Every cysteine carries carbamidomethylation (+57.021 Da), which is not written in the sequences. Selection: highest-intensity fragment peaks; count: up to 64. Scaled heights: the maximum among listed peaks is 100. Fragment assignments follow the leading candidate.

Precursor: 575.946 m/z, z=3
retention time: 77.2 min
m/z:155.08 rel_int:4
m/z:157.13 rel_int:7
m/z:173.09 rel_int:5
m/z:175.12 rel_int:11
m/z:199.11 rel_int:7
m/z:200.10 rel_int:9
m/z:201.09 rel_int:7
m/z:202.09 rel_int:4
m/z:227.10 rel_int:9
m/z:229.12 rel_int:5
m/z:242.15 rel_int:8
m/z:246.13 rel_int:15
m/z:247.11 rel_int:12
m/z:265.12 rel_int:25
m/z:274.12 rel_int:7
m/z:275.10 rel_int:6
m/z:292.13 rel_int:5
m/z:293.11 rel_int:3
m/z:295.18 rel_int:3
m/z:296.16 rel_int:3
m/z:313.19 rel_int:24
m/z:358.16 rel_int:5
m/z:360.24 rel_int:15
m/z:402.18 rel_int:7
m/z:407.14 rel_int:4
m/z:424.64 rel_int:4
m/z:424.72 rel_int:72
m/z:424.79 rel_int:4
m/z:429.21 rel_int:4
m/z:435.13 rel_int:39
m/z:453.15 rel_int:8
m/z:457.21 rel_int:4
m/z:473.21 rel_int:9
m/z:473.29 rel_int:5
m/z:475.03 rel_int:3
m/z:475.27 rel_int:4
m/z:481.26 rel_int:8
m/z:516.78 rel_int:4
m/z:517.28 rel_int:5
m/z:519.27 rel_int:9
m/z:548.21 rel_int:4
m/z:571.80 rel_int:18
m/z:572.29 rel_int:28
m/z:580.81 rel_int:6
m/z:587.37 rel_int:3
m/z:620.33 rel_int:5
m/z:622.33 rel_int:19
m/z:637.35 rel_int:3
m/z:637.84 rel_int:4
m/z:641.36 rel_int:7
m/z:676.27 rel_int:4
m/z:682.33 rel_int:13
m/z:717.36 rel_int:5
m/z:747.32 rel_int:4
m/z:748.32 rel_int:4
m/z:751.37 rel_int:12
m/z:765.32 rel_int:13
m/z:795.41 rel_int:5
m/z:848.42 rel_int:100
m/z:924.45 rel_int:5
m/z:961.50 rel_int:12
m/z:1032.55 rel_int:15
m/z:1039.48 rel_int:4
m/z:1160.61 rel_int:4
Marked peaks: 848.42: y7 | 424.72: y7^2 | 435.13: b3-H2O | 572.29: y10-NH3^2 | 265.12: a2 | 313.19: IQA internal | 622.33: y5 | 571.80: y10-H2O^2 | 1032.55: y9 | 246.13: CI-CO internal | 360.24: y3 | 765.32: b6 | 751.37: y6 | 961.50: y8 | 175.12: y1 | 200.10: QA internal | 227.10: PE internal | 473.21: CIQA internal | 453.15: b3 | 242.15: IQ internal | 481.26: y8^2 | 402.18: CIQ internal | 199.11: PE-CO internal | 274.12: CI internal | 275.10: b2-H2O | 580.81: y10^2 | 717.36: y12^2 | 676.27: b5-H2O | 548.21: b4-H2O | 1160.61: y10 | 747.32: b6-H2O | 516.78: y9^2 | 475.27: y4 | 637.35: y11^2 | 293.11: b2
Sequence: EYCIQALPEFDGKR - 99%
Elemental formula: C76H116N20O24S; Backbone bonds with an ion: 11 of 13; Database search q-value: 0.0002; Source protein: Endoplasmin (Hsp90b1, G3HQM6); Position in protein: 574-587; Taxon: Cricetulus griseus; Precursor neutral mass: 1724.816 Da

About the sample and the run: In terms of species, the sample is from Cricetulus griseus. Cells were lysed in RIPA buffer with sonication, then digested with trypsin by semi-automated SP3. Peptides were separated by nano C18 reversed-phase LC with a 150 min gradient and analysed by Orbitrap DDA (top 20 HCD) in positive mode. Experimental condition: strain: CHO-K1 (monoclonal antibody producing); material: cells; medium: SFM-II; treatment: 37 °C (no shift). enzyme=trypsin. Setup: Orbitrap Eclipse, HCD.